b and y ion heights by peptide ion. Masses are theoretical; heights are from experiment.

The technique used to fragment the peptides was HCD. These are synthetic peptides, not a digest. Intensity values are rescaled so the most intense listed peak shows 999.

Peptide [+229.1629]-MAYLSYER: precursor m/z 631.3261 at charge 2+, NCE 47
175.119:999 <y1>
304.162:80 <y2>
361.211:599 <b1>
432.248:919 <b2>
467.225:50 <y3>
554.257:80 <y4>
595.311:699 <b3>
667.341:40 <y5>
708.395:220 <b4>
795.427:100 <b5>
830.404:20 <y6>
901.441:40 <y7>

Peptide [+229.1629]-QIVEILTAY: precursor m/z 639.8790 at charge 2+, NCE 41
182.081:120 <y1>
253.118:40 <y2>
358.229:160 <b1>
471.313:260 <b2>
570.381:240 <b3>
699.424:999 <b4>
812.508:270 <b5>
925.592:30 <b6>

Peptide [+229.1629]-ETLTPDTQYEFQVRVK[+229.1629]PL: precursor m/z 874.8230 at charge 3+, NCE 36
229.155:129 <y2>
359.213:467 <b1>
460.260:435 <b2>
470.829:64 <y6^2>
573.345:564 <b3>
586.413:145 <y3>
608.392:370 <y8^2>
674.392:999 <b4>
685.481:64 <y4>
754.445:113 <y10^2>
818.475:113 <y11^2>
841.582:81 <y5>
868.998:419 <y12^2>
886.472:370 <b6>
969.494:97 <b14^2>
975.038:451 <y14^2>
987.520:97 <b7>
1019.028:64 <b15^2>
1025.562:161 <y15^2>
1068.709:81 <y7>
1082.104:64 <y16^2>
1115.578:129 <b8>
1132.628:81 <y17^2>
1215.777:113 <y8>
1278.641:64 <b9>
1344.820:97 <y9>
1407.684:64 <b10>
1949.069:64 <y14>

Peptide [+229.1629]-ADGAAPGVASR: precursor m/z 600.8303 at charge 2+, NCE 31
175.119:450 <y1>
301.207:240 <b1>
416.234:989 <b2>
544.293:160 <b4>
586.331:350 <y6>
615.330:829 <b5>
657.368:100 <y7>
769.404:280 <b7>
785.426:999 <y9>
868.473:120 <b8>
900.453:460 <y10>
939.510:130 <b9>
1026.542:270 <b10>

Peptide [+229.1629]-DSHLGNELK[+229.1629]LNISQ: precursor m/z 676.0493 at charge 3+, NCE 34
147.076:599 <y1>
234.108:280 <y2>
285.148:719 <b3^2>
341.690:230 <b4^2>
345.197:739 <b1>
347.193:40 <y3>
370.200:340 <b5^2>
427.222:440 <b6^2>
432.229:240 <b2>
461.235:30 <y4>
491.743:899 <b7^2>
548.285:240 <b8^2>
569.288:999 <b3>
574.320:60 <y5>
682.372:140 <b4>
726.914:390 <b9^2>
739.394:90 <b5>
783.456:140 <b10^2>
840.478:260 <b11^2>
841.475:90 <y13^2>
853.437:60 <b6>
931.577:110 <y6>
1344.768:40 <y10>

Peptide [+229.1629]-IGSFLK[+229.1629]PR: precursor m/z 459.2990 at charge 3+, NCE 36
175.119:280 <y1>
272.172:310 <y2>
315.218:40 <y3^2>
343.254:140 <b1>
371.760:40 <y4^2>
400.276:70 <b2>
445.295:70 <y5^2>
487.308:290 <b3>
488.811:50 <y6^2>
517.321:430 <y7^2>
552.863:999 <b6^2>
629.430:50 <y3>
634.376:380 <b4>
742.514:50 <y4>
747.460:140 <b5>
889.582:30 <y5>
976.614:30 <y6>
1033.636:220 <y7>

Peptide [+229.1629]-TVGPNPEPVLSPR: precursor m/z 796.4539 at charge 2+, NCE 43
175.119:250 <y1>
272.172:310 <y2>
331.218:999 <b1>
334.708:10 <y6^2>
359.204:130 <y3>
430.286:350 <b2>
472.288:80 <y4>
487.308:370 <b3>
571.356:30 <y5>
584.361:20 <b4>
668.409:430 <y6>
698.403:440 <b5>
795.456:20 <b6>
797.452:30 <y7>
894.504:110 <y8>
924.499:100 <b7>
1008.547:10 <y9>
1105.600:40 <y10>
1162.621:50 <y11>
1261.690:20 <y12>
1417.789:10 <b12>

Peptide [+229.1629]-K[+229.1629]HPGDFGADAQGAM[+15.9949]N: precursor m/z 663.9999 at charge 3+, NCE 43
133.061:70 <y1>
280.096:280 <y2>
294.218:40 <b1^2>
351.133:20 <y3>
362.747:250 <b2^2>
408.155:10 <y4>
411.274:20 <b3^2>
439.784:60 <b4^2>
497.298:719 <b5^2>
570.832:100 <b6^2>
587.428:190 <b1>
599.343:290 <b7^2>
634.861:180 <b8^2>
692.375:999 <b9^2>
724.487:190 <b2>
727.893:190 <b10^2>
791.923:40 <b11^2>
820.433:40 <b12^2>
993.588:30 <b5>
1383.742:10 <b9>

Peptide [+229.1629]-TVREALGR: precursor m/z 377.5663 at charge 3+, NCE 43
175.119:999 <y1>
232.140:320 <y2>
293.697:180 <b3^2>
331.218:619 <b1>
345.224:330 <y3>
351.206:90 <y6^2>
358.219:320 <b4^2>
393.737:130 <b5^2>
400.741:70 <y7^2>
416.262:500 <y4>
430.286:290 <b2>
478.790:60 <b7^2>
545.304:320 <y5>
715.430:40 <b4>

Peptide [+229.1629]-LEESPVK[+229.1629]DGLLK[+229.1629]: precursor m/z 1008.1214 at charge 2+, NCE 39
343.254:679 <b1>
376.276:939 <y1>
472.297:969 <b2>
489.360:410 <y2>
566.379:30 <y6^2>
601.339:809 <b3>
615.913:30 <y7^2>
621.379:30 <b7^2>
659.465:999 <y4>
664.439:160 <y8^2>
678.892:160 <b8^2>
688.371:599 <b4>
707.403:110 <b9^2>
707.955:80 <y9^2>
763.945:30 <b10^2>
772.477:40 <y10^2>
774.492:220 <y5>
785.424:130 <b5>
884.493:210 <b6>
1131.750:150 <y6>
1241.751:90 <b7>
1327.871:180 <y8>
1356.777:380 <b8>
1413.799:130 <b9>
1414.903:90 <y9>
1526.883:80 <b10>
1639.967:40 <b11>
1672.989:40 <y11>